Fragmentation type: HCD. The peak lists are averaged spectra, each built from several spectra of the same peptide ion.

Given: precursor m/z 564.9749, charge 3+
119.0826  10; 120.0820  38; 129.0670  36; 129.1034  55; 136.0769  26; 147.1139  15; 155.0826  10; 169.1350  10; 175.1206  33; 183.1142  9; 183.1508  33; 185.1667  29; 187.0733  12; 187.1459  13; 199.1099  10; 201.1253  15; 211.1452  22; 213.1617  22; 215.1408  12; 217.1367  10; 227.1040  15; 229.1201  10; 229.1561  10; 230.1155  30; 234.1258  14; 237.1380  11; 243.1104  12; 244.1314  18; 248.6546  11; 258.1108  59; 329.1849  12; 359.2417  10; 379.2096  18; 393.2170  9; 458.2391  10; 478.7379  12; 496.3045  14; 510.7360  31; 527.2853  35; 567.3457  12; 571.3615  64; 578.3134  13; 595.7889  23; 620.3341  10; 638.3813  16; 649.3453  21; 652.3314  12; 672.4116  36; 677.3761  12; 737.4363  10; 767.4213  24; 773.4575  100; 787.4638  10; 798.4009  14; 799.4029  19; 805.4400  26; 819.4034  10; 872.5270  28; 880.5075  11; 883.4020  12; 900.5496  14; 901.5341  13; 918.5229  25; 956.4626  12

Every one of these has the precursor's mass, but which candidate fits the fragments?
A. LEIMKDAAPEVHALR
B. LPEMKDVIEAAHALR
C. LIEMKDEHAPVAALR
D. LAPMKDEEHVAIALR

LPEMKDVIEAAHALR, candidate B.

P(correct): 0.99
Peak annotations: 175.1206 (y1), 183.1508 (a2), 211.1452 (b2), 248.6546 (y4^2), 359.2417 (y3), 496.3045 (y4), 527.2853 (y14^3), 567.3457 (y5), 638.3813 (y6), 677.3761 (y12^2), 767.4213 (y7), 880.5075 (y8)